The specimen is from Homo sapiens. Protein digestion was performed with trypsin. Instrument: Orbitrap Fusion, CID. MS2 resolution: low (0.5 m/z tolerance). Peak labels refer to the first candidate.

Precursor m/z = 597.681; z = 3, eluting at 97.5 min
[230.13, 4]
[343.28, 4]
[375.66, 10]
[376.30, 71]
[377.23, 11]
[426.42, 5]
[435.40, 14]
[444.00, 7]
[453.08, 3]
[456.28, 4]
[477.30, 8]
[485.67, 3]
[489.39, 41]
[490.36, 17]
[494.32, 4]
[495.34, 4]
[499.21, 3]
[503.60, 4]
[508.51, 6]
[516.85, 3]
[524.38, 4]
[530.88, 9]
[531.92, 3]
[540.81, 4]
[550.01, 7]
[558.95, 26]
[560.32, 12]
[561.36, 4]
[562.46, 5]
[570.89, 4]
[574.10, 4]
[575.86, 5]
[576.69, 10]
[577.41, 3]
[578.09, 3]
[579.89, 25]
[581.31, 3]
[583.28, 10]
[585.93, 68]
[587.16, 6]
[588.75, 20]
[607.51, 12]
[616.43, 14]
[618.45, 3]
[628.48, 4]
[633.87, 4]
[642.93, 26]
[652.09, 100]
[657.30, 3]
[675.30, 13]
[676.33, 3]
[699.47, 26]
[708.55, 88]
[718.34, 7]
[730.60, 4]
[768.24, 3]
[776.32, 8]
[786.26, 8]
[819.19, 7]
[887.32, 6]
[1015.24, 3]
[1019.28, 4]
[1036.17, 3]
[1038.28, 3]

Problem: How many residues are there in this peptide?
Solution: Its length is 13 residues.

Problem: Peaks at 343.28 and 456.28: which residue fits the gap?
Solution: The difference is 113.00, which corresponds to leucine or isoleucine (L/I), residue mass 113.08.

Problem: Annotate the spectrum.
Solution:
b11++ 652.09
b12++ 708.55
y1 376.30
y2 489.39
b9++ 558.95
b5 or b12-H2O++ 699.47
b11-H2O++ 642.93
y2 M+1 490.36
b10++ 616.43
b7-H2O++ 435.40
y4 675.30
b10-H2O++ 607.51
y3 560.32
y1 M+1 377.23
b6 786.26
y5 776.32
y3 M+1 561.36
b1 343.28
b4 628.48
b2 456.28
y4 M+1 676.33
y4-H2O 657.30

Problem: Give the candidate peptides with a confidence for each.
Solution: (tmt)-IIGDASTQTDALK(tmt), 99%

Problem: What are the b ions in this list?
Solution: b1, b2, b4, b6, b9, b10, b11 and b12.